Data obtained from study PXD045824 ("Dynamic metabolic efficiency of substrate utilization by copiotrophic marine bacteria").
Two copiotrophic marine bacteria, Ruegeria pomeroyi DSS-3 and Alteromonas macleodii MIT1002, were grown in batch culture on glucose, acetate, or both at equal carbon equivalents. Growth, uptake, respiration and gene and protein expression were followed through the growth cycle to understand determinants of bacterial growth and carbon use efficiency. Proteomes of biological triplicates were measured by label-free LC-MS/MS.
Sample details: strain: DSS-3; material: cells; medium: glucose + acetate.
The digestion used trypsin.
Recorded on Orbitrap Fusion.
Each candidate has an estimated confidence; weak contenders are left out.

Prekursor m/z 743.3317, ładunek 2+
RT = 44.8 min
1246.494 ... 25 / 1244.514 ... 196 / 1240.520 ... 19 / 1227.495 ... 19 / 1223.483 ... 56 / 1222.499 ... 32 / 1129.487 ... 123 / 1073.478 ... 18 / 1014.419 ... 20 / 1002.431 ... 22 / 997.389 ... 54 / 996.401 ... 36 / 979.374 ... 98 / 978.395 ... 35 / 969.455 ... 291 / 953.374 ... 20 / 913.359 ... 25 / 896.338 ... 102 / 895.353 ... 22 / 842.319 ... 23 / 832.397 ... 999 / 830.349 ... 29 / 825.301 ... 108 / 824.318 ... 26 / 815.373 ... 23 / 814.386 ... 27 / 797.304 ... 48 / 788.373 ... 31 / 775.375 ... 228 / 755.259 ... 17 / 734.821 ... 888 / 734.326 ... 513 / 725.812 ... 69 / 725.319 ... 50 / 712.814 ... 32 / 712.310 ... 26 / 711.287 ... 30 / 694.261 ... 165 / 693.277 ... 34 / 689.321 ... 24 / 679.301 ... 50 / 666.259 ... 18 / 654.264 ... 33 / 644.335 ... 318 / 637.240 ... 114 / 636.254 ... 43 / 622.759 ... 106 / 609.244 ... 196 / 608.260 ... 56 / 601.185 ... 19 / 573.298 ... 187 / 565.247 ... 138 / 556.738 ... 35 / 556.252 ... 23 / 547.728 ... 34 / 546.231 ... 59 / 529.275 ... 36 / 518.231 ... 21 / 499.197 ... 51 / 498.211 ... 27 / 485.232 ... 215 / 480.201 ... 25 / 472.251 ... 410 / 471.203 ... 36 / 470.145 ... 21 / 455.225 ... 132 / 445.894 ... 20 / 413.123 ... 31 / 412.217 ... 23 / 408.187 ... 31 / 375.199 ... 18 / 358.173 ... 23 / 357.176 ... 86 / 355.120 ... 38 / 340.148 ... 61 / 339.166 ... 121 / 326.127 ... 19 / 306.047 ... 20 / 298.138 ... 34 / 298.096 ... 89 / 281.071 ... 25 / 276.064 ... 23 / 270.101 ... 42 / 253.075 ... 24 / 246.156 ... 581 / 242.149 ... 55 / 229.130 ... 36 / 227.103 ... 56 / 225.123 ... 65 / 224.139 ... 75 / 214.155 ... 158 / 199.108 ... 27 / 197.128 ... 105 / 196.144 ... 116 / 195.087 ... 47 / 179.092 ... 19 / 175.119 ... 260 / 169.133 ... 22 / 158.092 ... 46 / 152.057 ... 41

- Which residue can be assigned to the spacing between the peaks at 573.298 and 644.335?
  Observed difference: 71.037. Matching residue: alanine (A). Residue mass: 71.037.

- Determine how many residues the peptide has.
  Peptide length = 13 residues.

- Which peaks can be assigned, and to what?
  158.092: y1-NH3; 175.119: y1; 195.087: internal HG; 199.108: internal TP; 214.155: a2; 224.139: b2-H2O; 225.123: b2-NH3; 227.103: internal PE; 229.130: y2-NH3; 242.149: b2; 246.156: y2; 270.101: internal C[+57.0215]H-CO; 276.064: internal DC[+57.0215]; 298.096: internal C[+57.0215]H; 298.138: internal PEA; 326.127: internal HGM; 339.166: b3-H2O; 340.148: b3-NH3; 355.120: internal C[+57.0215]HG; 357.176: b3; 358.173: y3-NH3; 375.199: y3; 408.187: y8-NH3(2+); 413.123: internal DC[+57.0215]H; 455.225: y4-NH3; 470.145: internal DC[+57.0215]HG; 472.251: y4; 485.232: y9(2+); 499.197: b4-H2O; 547.728: b10-NH3(2+); 556.738: y10-NH3(2+); 565.247: y10(2+); 573.298: y5; 622.759: y11(2+); 636.254: b5-H2O; 637.240: b5-NH3; 644.335: y6; 654.264: b5; 679.301: y12(2+); 693.277: b6-H2O; 694.261: b6-NH3; 711.287: b6; 734.326: precursor-H2O(2+); 734.821: precursor-NH3(2+); 775.375: y7; 814.386: y8-H2O; 815.373: y8-NH3; 824.318: b7-H2O; 825.301: b7-NH3; 832.397: y8; 895.353: b8-H2O; 896.338: b8-NH3; 913.359: b8; 969.455: y9; 996.401: b9-H2O; 997.389: b9-NH3; 1014.419: b9; 1129.487: y10; 1222.499: b11-H2O; 1223.483: b11-NH3; 1227.495: y11-NH3; 1244.514: y11

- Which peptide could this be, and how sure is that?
  QLDC[+57.0215]HGMATPEAR
Certainty: 99%
Alternative assignments: none close